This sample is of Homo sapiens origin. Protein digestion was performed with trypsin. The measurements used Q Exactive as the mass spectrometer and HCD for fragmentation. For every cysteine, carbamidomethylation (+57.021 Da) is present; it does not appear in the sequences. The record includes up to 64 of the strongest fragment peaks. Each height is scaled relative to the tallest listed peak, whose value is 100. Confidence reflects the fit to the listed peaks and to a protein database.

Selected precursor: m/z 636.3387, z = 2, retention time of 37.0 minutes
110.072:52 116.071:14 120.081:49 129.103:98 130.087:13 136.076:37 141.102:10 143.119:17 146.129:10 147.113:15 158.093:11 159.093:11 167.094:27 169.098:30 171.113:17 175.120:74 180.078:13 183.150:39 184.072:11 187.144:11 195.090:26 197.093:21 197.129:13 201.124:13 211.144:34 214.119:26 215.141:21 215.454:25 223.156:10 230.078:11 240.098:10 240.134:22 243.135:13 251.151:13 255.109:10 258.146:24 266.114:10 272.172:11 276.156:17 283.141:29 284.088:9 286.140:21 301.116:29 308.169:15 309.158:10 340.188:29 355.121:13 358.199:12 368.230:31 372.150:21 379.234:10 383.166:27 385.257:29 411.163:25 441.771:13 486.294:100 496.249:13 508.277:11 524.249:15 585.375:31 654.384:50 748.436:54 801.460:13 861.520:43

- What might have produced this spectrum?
  SEGHLYTVPIR
Confidence: confident, 99%
Next best: none in contention

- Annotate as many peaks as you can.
  y1 (175.120); y3 (385.257); y5 (585.375); y6 (748.436); y7 (861.520); b4 (411.163); b5 (524.249); y1-NH3 (158.093); y3-NH3 (368.230); a4 (383.166); a5 (496.249); imm H (110.072); imm Y (136.076)

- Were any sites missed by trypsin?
  None.

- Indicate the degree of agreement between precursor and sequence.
  Referenced to the computed m/z of 636.3408, the error is -3.3 ppm.